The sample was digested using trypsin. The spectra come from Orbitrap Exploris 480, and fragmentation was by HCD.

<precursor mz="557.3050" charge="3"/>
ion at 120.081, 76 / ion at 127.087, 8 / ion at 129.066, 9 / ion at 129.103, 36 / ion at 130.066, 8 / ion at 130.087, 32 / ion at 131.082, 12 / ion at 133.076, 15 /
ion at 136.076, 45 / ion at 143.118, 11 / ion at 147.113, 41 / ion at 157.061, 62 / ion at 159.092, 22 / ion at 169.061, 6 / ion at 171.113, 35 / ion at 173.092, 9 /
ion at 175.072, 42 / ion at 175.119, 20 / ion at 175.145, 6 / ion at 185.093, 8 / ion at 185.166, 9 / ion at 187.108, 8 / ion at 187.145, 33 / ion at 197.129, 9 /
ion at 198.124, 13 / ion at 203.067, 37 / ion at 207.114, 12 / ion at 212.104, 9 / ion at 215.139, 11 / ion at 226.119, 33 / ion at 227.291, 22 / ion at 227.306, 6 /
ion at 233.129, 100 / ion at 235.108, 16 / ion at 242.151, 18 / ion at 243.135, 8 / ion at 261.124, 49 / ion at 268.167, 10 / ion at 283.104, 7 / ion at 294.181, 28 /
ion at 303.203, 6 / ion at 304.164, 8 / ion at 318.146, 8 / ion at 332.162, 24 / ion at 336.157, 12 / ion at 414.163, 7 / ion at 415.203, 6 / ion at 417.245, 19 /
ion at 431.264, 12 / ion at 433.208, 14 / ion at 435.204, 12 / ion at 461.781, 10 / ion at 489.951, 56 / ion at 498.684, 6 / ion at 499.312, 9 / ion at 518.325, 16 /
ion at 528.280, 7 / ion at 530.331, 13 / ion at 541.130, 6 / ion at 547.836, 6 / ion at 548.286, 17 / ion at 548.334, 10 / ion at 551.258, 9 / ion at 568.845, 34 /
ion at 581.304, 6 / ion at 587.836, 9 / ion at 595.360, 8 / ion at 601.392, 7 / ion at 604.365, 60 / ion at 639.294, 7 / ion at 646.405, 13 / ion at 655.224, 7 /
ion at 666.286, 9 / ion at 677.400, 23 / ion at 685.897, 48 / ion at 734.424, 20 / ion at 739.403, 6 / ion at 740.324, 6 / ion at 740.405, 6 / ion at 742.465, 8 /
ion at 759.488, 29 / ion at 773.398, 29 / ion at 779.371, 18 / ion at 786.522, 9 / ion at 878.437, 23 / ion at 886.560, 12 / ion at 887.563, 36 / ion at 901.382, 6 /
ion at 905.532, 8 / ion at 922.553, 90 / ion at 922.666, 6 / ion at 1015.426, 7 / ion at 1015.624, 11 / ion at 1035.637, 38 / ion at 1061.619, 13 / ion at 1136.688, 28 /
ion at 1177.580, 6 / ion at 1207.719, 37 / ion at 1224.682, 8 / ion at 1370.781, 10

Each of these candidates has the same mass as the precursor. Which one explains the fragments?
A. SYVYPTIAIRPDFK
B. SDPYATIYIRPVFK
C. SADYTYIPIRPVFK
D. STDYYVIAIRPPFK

SDPYATIYIRPVFK (B). Match counts for b and y ions: 2 for A, 17 for B, 5 for C and 2 for D.

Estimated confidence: firm, 99%
Assigned peaks: F immonium = 120.081; y1-H2O = 129.103; y1-NH3 = 130.087; Y immonium = 136.076; y1 = 147.113; a2 = 175.072; y3^2 = 197.129; b2 = 203.067; y2 = 294.181; internal-YAT-H2O = 318.146; internal-PYA = 332.162; internal-YAT = 336.157; internal-PYAT = 433.208; y7^2 = 461.781; y12^3 = 489.951; y8^2 = 518.325; y9^2 = 568.845; y10-H2O^2 = 595.360; y10^2 = 604.365; y5 = 646.405; y11^2 = 685.897; y12^2 = 734.424; y6-NH3 = 742.465; y6 = 759.488; y7-NH3 = 905.532; y7 = 922.553; y8 = 1035.637; y9 = 1136.688; y10 = 1207.719; y11 = 1370.781